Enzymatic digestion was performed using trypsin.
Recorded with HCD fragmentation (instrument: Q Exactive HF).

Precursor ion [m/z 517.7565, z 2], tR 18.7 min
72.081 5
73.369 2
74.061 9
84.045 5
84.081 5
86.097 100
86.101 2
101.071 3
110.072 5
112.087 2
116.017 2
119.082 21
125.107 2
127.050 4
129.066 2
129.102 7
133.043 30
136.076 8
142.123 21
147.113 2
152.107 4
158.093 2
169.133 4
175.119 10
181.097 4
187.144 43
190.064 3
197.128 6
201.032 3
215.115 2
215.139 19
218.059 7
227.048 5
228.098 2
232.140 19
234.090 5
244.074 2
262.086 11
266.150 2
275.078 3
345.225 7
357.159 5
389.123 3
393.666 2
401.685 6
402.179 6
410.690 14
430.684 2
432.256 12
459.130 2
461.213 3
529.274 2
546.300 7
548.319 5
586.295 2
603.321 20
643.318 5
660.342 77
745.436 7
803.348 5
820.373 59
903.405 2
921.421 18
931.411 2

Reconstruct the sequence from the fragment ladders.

Charge 2+ and m/z 517.7565 put the neutral mass of the precursor at 1033.498 Da.

y series, reading in from the C-terminus, initial value water plus a proton (19.018):
y1 175.119: +156.101 = R
y2 232.140: +57.021 = G
y3 345.225: +113.085 = L/I
y4 432.256: +87.031 = S
y5 546.300: +114.044 = N
y6 603.321: +57.021 = G
y7 660.342: +57.021 = G
y8 820.373: +160.031 = C(+57.02)
y9 921.421: +101.048 = T
What is left from the last y ion to MH+: 113.08 = L/I

The matched peptide is ITC(+57.02)GGNSIGR, calculated mass 1033.497 Da. The masses do not tell L from I, so that choice is not read from the ladders.

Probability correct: 99%
What each peak is: y1 175.119 | y2 232.140 | y3 345.225 | y4 432.256 | y5 546.300 | y6 603.321 | y7 660.342 | y8 820.373 | y8++ 410.690 | y9 921.421 | y9++ 461.213 | b2 215.139 | y1-NH3 158.093 | y2-NH3 215.115 | y5-NH3 529.274 | y6-NH3 586.295 | y7-NH3 643.318 | y8-NH3 803.348 | y8-H2O++ 401.685 | y8-NH3++ 402.179 | y9-H2O 903.405 | b2-H2O 197.128 | b3-H2O 357.159 | a2 187.144 | int. C(+57.02)G-CO 190.064 | int. C(+57.02)G 218.059 | int. TC(+57.02)-CO 234.090 | int. TC(+57.02)-H2O 244.074 | int. TC(+57.02) 262.086 | int. C(+57.02)GGN 389.123 | Imm-T 74.061 | Imm-L/I 86.097 | Imm-R-NH3 112.087 | Imm-C(cam) 133.043